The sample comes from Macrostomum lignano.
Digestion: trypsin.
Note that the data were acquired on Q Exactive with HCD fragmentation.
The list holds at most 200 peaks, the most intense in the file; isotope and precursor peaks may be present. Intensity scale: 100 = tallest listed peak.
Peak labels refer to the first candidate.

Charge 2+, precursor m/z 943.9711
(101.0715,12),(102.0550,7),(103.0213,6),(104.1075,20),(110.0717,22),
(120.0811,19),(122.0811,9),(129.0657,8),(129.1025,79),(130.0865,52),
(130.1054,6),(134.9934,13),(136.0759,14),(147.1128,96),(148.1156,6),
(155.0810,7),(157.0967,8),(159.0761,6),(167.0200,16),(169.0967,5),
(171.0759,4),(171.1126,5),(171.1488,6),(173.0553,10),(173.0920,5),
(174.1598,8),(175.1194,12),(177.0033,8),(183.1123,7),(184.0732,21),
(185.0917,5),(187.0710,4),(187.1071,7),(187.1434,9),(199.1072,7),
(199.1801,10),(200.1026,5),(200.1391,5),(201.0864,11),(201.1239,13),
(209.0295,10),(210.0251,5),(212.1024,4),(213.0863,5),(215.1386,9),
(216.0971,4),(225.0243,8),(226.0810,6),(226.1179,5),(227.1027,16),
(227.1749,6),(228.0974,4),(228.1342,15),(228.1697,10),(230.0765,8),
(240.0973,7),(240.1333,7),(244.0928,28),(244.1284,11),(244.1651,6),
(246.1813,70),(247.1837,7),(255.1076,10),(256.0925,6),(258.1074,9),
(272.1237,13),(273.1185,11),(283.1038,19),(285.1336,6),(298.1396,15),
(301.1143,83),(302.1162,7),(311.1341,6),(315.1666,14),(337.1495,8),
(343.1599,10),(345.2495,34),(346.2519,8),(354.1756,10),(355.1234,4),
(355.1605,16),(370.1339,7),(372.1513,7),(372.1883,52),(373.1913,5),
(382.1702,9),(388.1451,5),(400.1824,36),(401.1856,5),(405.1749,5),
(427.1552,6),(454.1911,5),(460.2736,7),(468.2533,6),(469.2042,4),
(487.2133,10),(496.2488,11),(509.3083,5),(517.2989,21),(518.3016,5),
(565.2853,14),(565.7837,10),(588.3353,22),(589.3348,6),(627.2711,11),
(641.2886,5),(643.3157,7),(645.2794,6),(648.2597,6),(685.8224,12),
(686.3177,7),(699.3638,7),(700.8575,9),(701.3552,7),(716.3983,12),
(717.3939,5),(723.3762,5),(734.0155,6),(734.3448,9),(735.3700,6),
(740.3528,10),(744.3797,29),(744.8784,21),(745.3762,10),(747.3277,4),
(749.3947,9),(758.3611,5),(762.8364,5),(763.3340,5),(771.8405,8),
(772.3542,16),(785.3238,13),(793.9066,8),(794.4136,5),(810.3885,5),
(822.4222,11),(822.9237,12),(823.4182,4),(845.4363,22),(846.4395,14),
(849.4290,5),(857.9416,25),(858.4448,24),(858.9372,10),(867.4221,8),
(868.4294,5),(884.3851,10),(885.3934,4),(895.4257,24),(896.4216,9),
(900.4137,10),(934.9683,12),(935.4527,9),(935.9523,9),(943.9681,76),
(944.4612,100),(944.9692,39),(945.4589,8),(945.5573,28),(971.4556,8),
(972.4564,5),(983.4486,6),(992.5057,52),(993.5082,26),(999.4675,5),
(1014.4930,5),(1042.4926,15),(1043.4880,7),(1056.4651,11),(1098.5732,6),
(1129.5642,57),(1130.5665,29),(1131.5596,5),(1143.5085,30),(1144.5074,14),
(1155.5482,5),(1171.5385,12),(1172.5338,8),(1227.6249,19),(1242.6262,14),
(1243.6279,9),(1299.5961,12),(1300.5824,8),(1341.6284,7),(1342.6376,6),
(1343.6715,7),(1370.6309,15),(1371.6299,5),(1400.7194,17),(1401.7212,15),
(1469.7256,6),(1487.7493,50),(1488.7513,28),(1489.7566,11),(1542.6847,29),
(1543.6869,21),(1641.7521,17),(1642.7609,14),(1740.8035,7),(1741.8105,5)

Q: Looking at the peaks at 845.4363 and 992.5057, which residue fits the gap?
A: The spacing comes out at 147.0694. That corresponds to phenylalanine (F), residue mass 147.0684.

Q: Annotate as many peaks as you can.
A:
101.0715 immonium Q
102.0550 immonium E
110.0717 immonium H
120.0811 immonium F
129.0657 int. AG
129.1025 y1-H2O
130.0865 y1-NH3
130.1054 y1-H2O M+1
147.1128 y1
148.1156 y1 M+1
157.0967 int. GV
159.0761 int. GT
169.0967 int. VS-H2O
173.0553 b2
187.0710 int. DA
187.1071 int. VS
187.1434 int. TL-CO
200.1026 int. QA
215.1386 int. TL
216.0971 a3
226.0810 b3-H2O
226.1179 int. GVS-H2O
228.1342 int. AGV
228.1697 y2-H2O
240.0973 int. EQ-H2O
244.0928 b3
244.1284 int. GVS
246.1813 y2
247.1837 y2 M+1
258.1074 int. EQ
272.1237 int. GDV
273.1185 a4
283.1038 b4-H2O
285.1336 int. HF
301.1143 b4
302.1162 b4 M+1
315.1666 int. AGVS
343.1599 int. DAGV
345.2495 y3
346.2519 y3 M+1
372.1513 int. QAGD
372.1883 a5
373.1913 a5 M+1
382.1702 b5-H2O
400.1824 b5
401.1856 b5 M+1
405.1749 int. FEQ
460.2736 y4
469.2042 b6-H2O
487.2133 b6
517.2989 y5
518.3016 y5 M+1
565.2853 y10++
565.7837 y10++ M+1
588.3353 y6
589.3348 y6 M+1
627.2711 b8-H2O
645.2794 b8
685.8224 b14++
686.3177 b14++ M+1
699.3638 y7-NH3
700.8575 y13++
701.3552 y13++ M+1
716.3983 y7
735.3700 y14-H2O++
740.3528 b9-H2O
744.3797 y14++
744.8784 y14++ M+1
745.3762 y14++ M+2
758.3611 b9
762.8364 b16-H2O++
763.3340 b16-H2O++ M+1
771.8405 b16++
793.9066 y15++
794.4136 y15++ M+1
822.4222 y16++
822.9237 y16++ M+1
823.4182 y16++ M+2
845.4363 y8
846.4395 y8 M+1
849.4290 y17-NH3++
857.9416 y17++
858.4448 y17++ M+1
895.4257 b10
896.4216 b10 M+1
934.9683 p-H2O++
935.4527 p-NH3++
935.9523 p-NH3++ M+1
943.9681 p++
992.5057 y9
993.5082 y9 M+1
1042.4926 b11
1043.4880 b11 M+1
1129.5642 y10
1130.5665 y10 M+1
1171.5385 b12
1172.5338 b12 M+1
1299.5961 b13
1342.6376 a14
1370.6309 b14
1371.6299 b14 M+1
1400.7194 y13
1401.7212 y13 M+1
1469.7256 y14-H2O
1487.7493 y14
1488.7513 y14 M+1
1489.7566 y14 M+2
1542.6847 b16
1543.6869 b16 M+1
1641.7521 b17
1642.7609 b17 M+1
1740.8035 b18
1741.8105 b18 M+1

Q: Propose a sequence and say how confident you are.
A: GDAGVSGTLHFEQAGDVVK
Estimated confidence: very high
Alternative assignments: n/a